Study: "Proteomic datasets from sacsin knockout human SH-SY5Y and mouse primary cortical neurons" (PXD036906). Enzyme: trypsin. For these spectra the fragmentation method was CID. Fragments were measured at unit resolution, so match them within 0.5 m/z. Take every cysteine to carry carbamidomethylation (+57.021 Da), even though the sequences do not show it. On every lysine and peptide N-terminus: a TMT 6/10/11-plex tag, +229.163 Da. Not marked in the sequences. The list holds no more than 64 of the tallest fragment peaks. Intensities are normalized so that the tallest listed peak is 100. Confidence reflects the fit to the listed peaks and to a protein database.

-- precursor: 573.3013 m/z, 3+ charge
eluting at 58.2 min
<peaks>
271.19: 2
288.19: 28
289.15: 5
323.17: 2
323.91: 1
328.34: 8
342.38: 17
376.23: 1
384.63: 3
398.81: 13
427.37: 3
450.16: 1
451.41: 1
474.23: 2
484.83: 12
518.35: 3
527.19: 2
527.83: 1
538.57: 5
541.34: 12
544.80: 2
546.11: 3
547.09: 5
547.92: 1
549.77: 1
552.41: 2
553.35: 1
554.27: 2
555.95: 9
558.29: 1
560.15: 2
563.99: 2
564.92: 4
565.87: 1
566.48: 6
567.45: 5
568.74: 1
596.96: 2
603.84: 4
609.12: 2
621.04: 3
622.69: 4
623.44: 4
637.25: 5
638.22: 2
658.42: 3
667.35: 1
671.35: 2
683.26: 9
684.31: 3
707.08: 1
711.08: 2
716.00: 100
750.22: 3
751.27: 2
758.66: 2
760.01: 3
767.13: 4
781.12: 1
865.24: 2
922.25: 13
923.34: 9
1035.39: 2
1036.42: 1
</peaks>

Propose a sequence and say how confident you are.
VGCHIGDLYADLR
Certainty: 99%

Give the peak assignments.
y(2) 288.19, b(4)++ 342.38, b(5)++ 398.81, b(6)++ 427.37, y(4) 474.23, b(7)++ 484.83, b(8)++ 541.34, b(3) 546.11, b(9)++ 622.69, y(5) 637.25, y(5) iso1 638.22, b(4) 683.26, b(4) iso1 684.31, b(11)++ 716.00, y(6) 750.22, y(8) 922.25, y(8) iso1 923.34

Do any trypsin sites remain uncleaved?
Zero missed sites.

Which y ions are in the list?
y2, y4, y5, y6 and y8.